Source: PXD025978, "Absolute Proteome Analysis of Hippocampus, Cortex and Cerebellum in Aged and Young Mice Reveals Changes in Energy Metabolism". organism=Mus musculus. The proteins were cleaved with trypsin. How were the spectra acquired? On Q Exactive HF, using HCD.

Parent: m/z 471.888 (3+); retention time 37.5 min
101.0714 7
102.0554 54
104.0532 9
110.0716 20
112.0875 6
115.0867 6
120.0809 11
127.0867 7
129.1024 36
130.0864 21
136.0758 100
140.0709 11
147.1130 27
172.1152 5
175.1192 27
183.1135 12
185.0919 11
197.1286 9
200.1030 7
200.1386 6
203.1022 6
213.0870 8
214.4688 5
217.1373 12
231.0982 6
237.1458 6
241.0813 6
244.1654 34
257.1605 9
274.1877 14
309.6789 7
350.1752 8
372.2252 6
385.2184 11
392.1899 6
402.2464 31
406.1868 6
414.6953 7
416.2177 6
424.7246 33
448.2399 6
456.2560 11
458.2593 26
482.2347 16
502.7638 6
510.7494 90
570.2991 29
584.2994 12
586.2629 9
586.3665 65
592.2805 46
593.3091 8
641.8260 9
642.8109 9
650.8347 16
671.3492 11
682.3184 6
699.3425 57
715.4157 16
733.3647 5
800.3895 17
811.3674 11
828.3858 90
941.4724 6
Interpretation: ETYGDTEAICRR, high
Elemental formula: C57H92N18O22S; Monoisotopic mass: 1412.6354 Da; Share of listed intensity explained: 35%; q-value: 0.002; Source protein: Plasma membrane calcium-transporting ATPase 2 (Atp2b2, Q9R0K7); Position in protein: 48-59; Organism: Mus musculus; Order not shown by the fragments: T6-E7, A8-R11
Fragment matches: 175.12 is y1+, 309.68 is y5++, 424.72 is y7++, 482.23 is y8++, 510.75 is y9++, 592.28 is y10++, 642.81 is y11++, 231.10 is b2+, 416.22 is y3-H2O+, 213.09 is b2-H2O+, 102.06 is a1+, 203.10 is a2+, 112.09 is imm(R-NH3), 136.08 is imm(Y)
Another precursor seems to contribute: LDRANEEIAQVR (3+, m/z 471.92): 274.19 is y2+, 385.22 is b3+, 402.25 is y3+, 456.26 is b4+, 570.30 is b5+, 586.37 is y5+, 699.34 is b6+, 715.42 is y6+, 828.39 is b7+, 941.47 is b8+